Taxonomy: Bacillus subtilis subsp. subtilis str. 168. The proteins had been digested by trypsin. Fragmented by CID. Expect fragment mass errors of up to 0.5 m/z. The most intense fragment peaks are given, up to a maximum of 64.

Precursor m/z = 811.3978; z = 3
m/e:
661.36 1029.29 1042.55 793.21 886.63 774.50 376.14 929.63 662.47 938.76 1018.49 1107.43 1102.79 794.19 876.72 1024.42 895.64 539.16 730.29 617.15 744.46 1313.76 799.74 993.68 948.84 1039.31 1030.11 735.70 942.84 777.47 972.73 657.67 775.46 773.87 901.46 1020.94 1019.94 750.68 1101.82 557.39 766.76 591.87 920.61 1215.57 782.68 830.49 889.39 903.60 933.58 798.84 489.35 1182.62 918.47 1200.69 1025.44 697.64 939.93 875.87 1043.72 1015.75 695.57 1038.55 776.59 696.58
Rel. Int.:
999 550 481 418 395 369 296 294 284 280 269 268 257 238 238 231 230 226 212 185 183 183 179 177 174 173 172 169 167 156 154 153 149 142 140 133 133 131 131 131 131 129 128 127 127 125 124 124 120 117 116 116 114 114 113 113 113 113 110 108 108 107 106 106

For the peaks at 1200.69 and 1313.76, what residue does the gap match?
Gap: 113.07 | Match: leucine or isoleucine (L/I) | Residue mass: 113.08

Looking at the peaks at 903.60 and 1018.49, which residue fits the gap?
The gap equals 114.89 and corresponds to aspartate (D), which has a residue mass of 115.03.

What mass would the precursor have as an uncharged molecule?
Mass (neutral) 2431.172 Da, computed as (m/z − 1.00728) × 3.

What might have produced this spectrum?
DLQSIQDEISALTDEIDGISNR (confidence 0.99)

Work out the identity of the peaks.
* 376.14 = y3
* 489.35 = y4
* 661.36 = y6
* 774.50 = y7
* 903.60 = y8
* 1018.49 = y9
* 617.15 = y11^2
* 938.76 = y17^2
* 1038.55 = y19^2
* 1102.79 = y20^2
* 557.39 = b5
* 1042.55 = b9
* 1200.69 = b11
* 1313.76 = b12
* 657.67 = b12^2
* 886.63 = b16^2
* 972.73 = b18^2
* 1029.29 = b19^2
* 929.63 = b8 or y17-H2O^2
* 662.47 = y6 iso1
* 775.46 = y7 iso1
* 1043.72 = b9 iso1